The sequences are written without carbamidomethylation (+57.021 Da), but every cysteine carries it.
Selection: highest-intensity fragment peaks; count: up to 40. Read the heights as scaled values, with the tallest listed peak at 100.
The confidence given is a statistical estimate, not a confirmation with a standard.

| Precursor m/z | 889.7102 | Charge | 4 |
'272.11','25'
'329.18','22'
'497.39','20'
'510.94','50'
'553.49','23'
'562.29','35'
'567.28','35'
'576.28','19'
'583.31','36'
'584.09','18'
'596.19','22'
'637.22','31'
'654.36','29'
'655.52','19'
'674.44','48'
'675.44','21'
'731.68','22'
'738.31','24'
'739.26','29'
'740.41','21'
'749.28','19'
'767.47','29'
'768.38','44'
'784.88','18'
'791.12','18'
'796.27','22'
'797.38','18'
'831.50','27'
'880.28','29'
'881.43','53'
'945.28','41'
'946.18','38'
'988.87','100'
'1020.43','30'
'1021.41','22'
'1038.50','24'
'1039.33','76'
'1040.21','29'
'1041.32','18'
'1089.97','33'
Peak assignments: y5 (583.31), y6 (654.36), y7 (767.47), y12²⁺ (674.44), y15²⁺ (831.50), y17²⁺ (945.28), y18²⁺ (988.87), y19²⁺ (1039.33), y20²⁺ (1089.97), b6 (637.22), b9 (880.28), b11 (1038.50), b12²⁺ (576.28), b16²⁺ (791.12), b11-H2O (1020.43), b11-H2O isotope (1021.41)
Putative peptide: AALPHM[Oxidation]GEGASIINTTSINADKPNQQLLAYATTK (very likely, 90%)
PTMs: oxidation on M6
Share of listed intensity explained: 48%
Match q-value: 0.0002
Observed mass: 3554.812 Da

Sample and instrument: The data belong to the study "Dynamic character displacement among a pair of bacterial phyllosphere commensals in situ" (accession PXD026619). The study covers Rhizobium sp. Leaf68 and Sphingomonas sp. Leaf257. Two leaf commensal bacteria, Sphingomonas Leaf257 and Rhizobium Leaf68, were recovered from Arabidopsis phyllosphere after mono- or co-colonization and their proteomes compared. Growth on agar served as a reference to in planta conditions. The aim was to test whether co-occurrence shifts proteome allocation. Enzyme used for proteolysis: trypsin. The instrument was Orbitrap Fusion, and the fragmentation method was HCD. Fragment tolerance: 0.5 m/z.